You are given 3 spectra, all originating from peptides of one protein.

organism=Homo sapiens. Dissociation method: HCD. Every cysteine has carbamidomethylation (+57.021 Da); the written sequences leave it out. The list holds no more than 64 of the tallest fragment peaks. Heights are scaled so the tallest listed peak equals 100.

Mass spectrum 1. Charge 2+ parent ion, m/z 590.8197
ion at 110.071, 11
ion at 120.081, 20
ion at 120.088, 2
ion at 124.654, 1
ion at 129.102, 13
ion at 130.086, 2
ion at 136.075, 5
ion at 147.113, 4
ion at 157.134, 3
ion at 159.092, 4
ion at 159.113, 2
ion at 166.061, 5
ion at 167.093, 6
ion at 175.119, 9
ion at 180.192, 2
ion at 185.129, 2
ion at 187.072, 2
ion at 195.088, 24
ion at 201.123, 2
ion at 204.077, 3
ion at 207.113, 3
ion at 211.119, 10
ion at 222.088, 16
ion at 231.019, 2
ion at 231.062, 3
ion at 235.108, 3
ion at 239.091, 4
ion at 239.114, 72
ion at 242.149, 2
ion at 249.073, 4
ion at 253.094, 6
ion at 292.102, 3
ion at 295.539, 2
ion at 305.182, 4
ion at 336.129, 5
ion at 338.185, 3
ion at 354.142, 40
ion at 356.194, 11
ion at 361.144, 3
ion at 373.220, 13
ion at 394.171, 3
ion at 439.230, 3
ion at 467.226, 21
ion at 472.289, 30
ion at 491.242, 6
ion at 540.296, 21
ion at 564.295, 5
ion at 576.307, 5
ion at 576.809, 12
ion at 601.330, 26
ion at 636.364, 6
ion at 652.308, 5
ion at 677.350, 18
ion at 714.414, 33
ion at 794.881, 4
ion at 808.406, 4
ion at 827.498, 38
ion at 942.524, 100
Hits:
  THDIIEVPTR 99%
Assigned peaks: 175.12 y1, 373.22 y3, 472.29 y4, 601.33 y5, 714.41 y6, 827.50 y7, 942.52 y8, 540.30 y9(2+), 239.11 b2, 354.14 b3, 467.23 b4, 356.19 y3-NH3, 336.13 b3-H2O, 211.12 a2, 439.23 a4, 253.09 internal HD, 110.07 Imm-H

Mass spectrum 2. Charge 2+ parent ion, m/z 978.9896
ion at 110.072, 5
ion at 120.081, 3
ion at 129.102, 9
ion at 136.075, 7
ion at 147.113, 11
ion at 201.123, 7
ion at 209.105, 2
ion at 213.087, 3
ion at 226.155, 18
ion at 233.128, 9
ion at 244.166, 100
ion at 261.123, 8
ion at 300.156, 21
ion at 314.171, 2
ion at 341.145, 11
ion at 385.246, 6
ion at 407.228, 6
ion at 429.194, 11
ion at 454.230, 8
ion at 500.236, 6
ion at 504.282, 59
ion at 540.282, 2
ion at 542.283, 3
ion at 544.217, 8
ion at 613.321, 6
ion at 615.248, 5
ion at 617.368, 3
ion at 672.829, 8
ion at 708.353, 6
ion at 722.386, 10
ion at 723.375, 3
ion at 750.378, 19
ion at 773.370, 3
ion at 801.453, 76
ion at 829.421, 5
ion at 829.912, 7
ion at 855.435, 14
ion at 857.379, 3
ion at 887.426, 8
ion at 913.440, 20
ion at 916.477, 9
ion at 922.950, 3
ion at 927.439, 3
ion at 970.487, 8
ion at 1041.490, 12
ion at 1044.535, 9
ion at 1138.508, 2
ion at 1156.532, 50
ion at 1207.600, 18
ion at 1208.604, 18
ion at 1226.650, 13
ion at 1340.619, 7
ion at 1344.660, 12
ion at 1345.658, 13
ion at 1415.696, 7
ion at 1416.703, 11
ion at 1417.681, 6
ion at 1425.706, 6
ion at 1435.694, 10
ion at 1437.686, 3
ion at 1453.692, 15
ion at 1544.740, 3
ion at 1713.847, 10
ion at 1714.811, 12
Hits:
  LADIEAHYQDPSLPYPK 99%
Assigned peaks: 147.11 y1, 244.17 y2, 407.23 y3, 504.28 y4, 617.37 y5, 801.45 y7, 916.48 y8, 1044.54 y9, 1207.60 y10, 1344.66 y11, 672.83 y11(2+), 1415.70 y12, 708.35 y12(2+), 1544.74 y13, 829.42 y14(2+), 300.16 b3, 542.28 b5, 613.32 b6, 750.38 b7, 913.44 b8, 1041.49 b9, 1156.53 b10, 1340.62 b12, 1453.69 b13, 129.10 y1-H2O, 226.16 y2-H2O, 1138.51 b10-H2O, 1435.69 b13-H2O, 722.39 a7, 1425.71 a13, 970.49 precursor-NH3(2+), 201.12 internal SL, 209.11 internal AH, 213.09 internal DP, 233.13 internal PY-CO, 261.12 internal PY, 314.17 internal IEA, 341.15 internal QDP, 544.22 internal HYQD, 110.07 Imm-H, 136.08 Imm-Y, 1208.60 y10 M+1, 1345.66 y11 M+1, 1416.70 y12 M+1

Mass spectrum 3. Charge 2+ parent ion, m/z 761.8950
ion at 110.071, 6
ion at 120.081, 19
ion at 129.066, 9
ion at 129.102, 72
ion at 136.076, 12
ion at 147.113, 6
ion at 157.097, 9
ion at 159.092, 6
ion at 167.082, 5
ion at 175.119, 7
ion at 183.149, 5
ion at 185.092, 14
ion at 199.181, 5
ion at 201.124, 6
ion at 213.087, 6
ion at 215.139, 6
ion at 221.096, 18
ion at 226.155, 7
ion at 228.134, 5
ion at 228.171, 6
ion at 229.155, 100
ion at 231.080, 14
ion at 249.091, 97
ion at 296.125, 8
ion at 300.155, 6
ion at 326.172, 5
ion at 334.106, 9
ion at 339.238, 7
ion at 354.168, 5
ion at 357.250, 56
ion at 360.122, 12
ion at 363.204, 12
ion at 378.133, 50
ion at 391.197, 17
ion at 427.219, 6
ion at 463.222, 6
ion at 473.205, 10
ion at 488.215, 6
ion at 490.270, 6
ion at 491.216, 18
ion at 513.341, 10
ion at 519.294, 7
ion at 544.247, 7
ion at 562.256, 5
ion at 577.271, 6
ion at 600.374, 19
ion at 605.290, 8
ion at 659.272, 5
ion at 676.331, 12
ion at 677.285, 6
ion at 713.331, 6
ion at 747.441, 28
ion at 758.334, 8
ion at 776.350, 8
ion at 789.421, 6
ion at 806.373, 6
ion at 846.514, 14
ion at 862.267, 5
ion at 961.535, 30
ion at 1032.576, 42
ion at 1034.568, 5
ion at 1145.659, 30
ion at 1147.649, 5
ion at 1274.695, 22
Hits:
  M[Oxidation]TELADVFSGVKPL 99%
Assigned peaks: 229.16 y2, 357.25 y3, 513.34 y5, 600.37 y6, 747.44 y7, 846.51 y8, 961.54 y9, 1032.58 y10, 1145.66 y11, 1274.70 y12, 249.09 b2, 378.13 b3, 491.22 b4, 562.26 b5, 677.29 b6, 776.35 b7, 339.24 y3-H2O, 185.09 b2-CH4SO, 231.08 b2-H2O, 360.12 b3-H2O, 427.22 b4-CH4SO, 473.21 b4-H2O, 544.25 b5-H2O, 659.27 b6-H2O, 758.33 b7-H2O, 221.10 a2, 463.22 a4, 129.10 internal GV-CO, 157.10 internal GV, 226.16 internal KP, 228.17 internal VK, 300.16 internal LAD, 391.20 internal VFSG, 120.08 Imm-F

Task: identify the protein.
WASH complex subunit 5 (WASHC5, Q12768).

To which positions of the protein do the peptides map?
MTELADVFSGVKPL (450-463), THDIIEVPTR (646-655), LADIEAHYQDPSLPYPK (988-1004).

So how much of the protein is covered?
4% coverage, from 41 of 1159 residues.